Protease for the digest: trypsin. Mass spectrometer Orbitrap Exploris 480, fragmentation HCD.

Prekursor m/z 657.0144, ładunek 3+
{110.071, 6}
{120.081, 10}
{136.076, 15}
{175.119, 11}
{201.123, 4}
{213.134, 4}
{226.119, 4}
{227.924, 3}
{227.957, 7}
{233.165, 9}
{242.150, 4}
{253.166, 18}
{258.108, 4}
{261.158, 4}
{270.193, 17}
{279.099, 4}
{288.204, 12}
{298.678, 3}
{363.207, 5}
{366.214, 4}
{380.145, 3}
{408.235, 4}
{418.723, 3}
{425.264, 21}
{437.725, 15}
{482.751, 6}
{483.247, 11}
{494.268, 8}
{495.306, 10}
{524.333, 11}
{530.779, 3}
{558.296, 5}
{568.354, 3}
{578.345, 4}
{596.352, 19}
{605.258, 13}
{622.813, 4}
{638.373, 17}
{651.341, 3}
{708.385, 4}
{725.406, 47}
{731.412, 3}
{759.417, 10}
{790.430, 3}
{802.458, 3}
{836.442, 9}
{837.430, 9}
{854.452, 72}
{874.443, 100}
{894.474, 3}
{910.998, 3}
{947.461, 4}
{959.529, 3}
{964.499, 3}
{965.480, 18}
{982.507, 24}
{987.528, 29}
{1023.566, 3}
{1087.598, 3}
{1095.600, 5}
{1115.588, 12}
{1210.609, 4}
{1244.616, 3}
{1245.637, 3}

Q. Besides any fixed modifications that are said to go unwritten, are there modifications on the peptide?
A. No, there is none to report.

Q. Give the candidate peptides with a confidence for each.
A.
1. LRPQTYDLQESNVHLR (very strong, 99%)

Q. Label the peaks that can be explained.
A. 110.071 [Imm-H]; 136.076 [Imm-Y]; 175.119 [y1]; 213.134 [y3++]; 226.119 [internal-PQ]; 242.150 [internal-LQ]; 253.166 [b2-NH3]; 258.108 [internal-QE]; 270.193 [b2]; 279.099 [internal-YD]; 288.204 [y2]; 298.678 [b5++]; 363.207 [y6++]; 380.145 [internal-TYD]; 408.235 [y3-NH3]; 418.723 [y7-H2O++]; 425.264 [y3]; 437.725 [b7++]; 482.751 [y8-H2O++]; 483.247 [y8-NH3++]; 494.268 [b8++]; 495.306 [b4]; 524.333 [y4]; 558.296 [b9++]; 568.354 [a5]; 578.345 [b5-H2O]; 596.352 [b5]; 605.258 [internal-PQTYD]; 622.813 [b10++]; 638.373 [y5]; 651.341 [parent-NH3+++]; 708.385 [y6-NH3]; 725.406 [y6]; 759.417 [b6]; 836.442 [y7-H2O]; 837.430 [y7-NH3]; 854.452 [y7]; 874.443 [b7]; 959.529 [a8]; 964.499 [y8-H2O]; 965.480 [y8-NH3]; 982.507 [y8]; 987.528 [b8]; 1087.598 [a9]; 1095.600 [y9]; 1115.588 [b9]; 1210.609 [y10]; 1244.616 [b10]

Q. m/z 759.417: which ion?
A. Peak m/z 759.417 -> b6: the first 6 residues (LRPQTY), charge 1+.